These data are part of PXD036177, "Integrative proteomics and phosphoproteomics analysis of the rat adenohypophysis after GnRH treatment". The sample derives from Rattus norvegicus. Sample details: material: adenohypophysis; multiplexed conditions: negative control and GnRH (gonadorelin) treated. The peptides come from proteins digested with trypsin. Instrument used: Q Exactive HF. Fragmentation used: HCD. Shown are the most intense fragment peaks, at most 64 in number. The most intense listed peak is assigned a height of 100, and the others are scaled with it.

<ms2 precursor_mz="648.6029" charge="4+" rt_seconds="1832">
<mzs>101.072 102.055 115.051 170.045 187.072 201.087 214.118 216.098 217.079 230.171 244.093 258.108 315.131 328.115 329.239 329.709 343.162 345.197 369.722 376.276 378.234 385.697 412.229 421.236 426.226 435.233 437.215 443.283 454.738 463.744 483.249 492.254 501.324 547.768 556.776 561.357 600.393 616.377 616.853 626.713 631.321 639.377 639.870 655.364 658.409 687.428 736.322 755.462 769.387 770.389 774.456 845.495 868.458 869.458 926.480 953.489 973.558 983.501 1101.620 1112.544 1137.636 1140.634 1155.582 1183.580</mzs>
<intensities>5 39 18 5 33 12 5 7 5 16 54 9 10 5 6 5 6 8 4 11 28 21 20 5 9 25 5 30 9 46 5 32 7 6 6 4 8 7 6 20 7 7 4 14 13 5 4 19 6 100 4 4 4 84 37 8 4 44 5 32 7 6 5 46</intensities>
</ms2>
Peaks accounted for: imm(Q) = 101.072, whole tag = 230.171, y4^2 = 329.709, y5-NH3^2 = 369.722, y1 = 376.276, y5^2 = 378.234, b3 = 501.324, y3 = 561.357, b4 = 600.393, y4 = 658.409, b5 = 687.428, y5 = 755.462, b6 = 774.456, b7 = 845.495, b8 = 973.558, b9 = 1101.620
Best candidate: [TMT6plex]-SLAVSSAQQPDSPGGPQPPGQK[TMT6plex]
Est. probability: 90%
Modified residues: a TMT 6/10/11-plex tag on the N-terminus and a TMT 6/10/11-plex tag on K22
Chemical formula: C106[13C]8H185N29[15N]2O37
Calculated monoisotopic mass: 2590.3757 Da
Matched intensity: 14%
Backbone bonds with an ion: 11 of 21
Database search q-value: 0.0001
Measured neutral mass: 2590.382 Da